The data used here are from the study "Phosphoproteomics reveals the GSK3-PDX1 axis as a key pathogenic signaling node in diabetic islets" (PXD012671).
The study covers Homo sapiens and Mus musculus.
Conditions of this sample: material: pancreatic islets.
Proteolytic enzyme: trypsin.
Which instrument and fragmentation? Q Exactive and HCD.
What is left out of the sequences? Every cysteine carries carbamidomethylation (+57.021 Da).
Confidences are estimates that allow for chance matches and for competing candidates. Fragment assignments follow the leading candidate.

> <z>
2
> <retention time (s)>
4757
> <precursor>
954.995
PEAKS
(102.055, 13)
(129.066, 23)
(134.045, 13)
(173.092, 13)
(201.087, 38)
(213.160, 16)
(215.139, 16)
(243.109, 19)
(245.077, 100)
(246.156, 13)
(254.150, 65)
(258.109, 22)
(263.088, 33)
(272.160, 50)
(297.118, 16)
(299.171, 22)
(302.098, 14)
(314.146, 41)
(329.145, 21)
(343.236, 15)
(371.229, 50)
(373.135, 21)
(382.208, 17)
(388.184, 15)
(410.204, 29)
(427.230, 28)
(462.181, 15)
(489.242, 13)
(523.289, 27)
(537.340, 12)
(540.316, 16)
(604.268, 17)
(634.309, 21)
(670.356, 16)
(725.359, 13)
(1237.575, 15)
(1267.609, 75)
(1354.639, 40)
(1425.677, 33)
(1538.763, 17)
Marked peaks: none made
First choice: no confident match